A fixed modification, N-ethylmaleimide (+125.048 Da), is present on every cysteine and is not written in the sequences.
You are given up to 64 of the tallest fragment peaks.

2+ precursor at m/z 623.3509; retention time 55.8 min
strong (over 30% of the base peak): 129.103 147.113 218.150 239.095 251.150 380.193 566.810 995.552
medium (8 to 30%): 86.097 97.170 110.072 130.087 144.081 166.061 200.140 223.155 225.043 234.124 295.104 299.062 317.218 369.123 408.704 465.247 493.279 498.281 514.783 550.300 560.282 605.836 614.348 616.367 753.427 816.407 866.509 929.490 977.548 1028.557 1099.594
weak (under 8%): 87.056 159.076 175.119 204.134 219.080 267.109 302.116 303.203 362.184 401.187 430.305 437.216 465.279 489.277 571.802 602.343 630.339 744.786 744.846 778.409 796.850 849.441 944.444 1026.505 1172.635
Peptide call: LHELHGELVAK [near certain]
Calculated monoisotopic mass: 1244.6877 Da; Share of listed intensity explained: 73%; Cleavages seen: 9 of 10; Protein: Nucleoprotein TPR (Mgtor, A1Z8P9); Residues: 978-988; Neutral mass: 1244.687 Da; Order taken from the database: G6-E7
What each peak is: 86.097 imm L/I | 110.072 imm H | 129.103 y1-H2O | 130.087 y1-NH3 | 147.113 y1 | 200.140 y2-H2O | 218.150 y2 | 223.155 a2 | 251.150 b2 | 267.109 int HE | 317.218 y3 | 362.184 b3-H2O | 380.193 b3 | 408.704 b7^2+ | 430.305 y4 | 437.216 int ELHG | 465.247 b8^2+ | 489.277 y9-H2O^2+ | 493.279 b4 | 498.281 y9^2+ | 514.783 b9^2+ | 550.300 b10^2+ | 566.810 y10^2+ | 602.343 a5 | 614.348 precursor-H2O^2+ | 616.367 y6 | 630.339 b5 | 753.427 y7 | 816.407 b7 | 866.509 y8 | 929.490 b8 | 977.548 y9-H2O | 995.552 y9 | 1028.557 b9 | 1099.594 b10

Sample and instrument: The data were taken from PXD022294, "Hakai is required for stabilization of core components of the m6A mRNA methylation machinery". This one is from Drosophila melanogaster. Sample details: strain: S2R+; material: cells; genotype: control knockdown (lacZ dsRNA). Enzyme: trypsin. Instrument: Q Exactive Plus; fragmentation: HCD.